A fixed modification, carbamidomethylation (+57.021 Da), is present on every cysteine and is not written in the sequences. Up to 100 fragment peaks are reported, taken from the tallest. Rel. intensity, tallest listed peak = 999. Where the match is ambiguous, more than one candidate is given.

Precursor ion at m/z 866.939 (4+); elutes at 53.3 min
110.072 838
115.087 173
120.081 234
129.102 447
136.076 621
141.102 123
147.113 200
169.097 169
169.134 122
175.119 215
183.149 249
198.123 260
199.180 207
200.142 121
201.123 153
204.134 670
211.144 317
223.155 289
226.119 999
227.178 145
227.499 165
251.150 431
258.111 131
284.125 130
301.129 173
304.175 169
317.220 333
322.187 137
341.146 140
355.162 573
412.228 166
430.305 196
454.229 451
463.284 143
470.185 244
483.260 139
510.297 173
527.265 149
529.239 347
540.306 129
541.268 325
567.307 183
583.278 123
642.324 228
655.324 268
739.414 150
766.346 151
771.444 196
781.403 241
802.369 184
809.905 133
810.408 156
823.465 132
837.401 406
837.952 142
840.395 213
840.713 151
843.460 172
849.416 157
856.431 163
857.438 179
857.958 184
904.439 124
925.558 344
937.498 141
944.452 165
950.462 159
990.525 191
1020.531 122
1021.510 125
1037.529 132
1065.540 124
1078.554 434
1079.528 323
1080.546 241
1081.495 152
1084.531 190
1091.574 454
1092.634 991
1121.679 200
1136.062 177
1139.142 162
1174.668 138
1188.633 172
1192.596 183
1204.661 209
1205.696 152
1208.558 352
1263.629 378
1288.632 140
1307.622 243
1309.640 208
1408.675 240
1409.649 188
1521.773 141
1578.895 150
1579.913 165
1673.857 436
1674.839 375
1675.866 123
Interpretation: PQEVLVDYHIDPADAKPDQEITFSYYLIGK
Confidence in the match: 99%
Chemical formula: C160H238N36O50; Monoisotopic mass: 3463.7188 Da; From protein: Alpha-2-macroglobulin like 1 (A2ML1, F1MB32); Species: Bos taurus; Measured neutral mass: 3463.727 Da; Order taken from the database: P1-Q2, V6-D7, Y8-H9, P12-K16, P17-E20, S24-Y26
Interpreted peaks:
mz,ion
110.072,immonium H
120.081,immonium F
129.102,y_1-H2O
136.076,immonium Y
147.113,y_1
198.123,a_2
204.134,y_2
226.119,b_2
284.125,int. DPA
317.220,y_3
341.146,int. PDQ
355.162,b_3
430.305,y_4
454.229,b_4
470.185,int. PDQE
483.260,int. PADAK
529.239,int. DYHI
541.268,b_9^2+
567.307,b_5
655.324,b_11^2+
781.403,b_7
843.460,y_7
990.525,y_8
1021.510,y_18-NH3^2+
1037.529,y_27^3+
1078.554,y_19^2+
1080.546,y_28^3+
1091.574,y_9
1136.062,y_20^2+
1192.596,y_21^2+
1204.661,y_10
1309.640,b_11
1673.857,y_14

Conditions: Derived from Bos taurus. Experimental condition: strain: Holstein; material: rumen epithelium. Protease for the digest: trypsin. The measurements used Q Exactive HF as the mass spectrometer and HCD for fragmentation.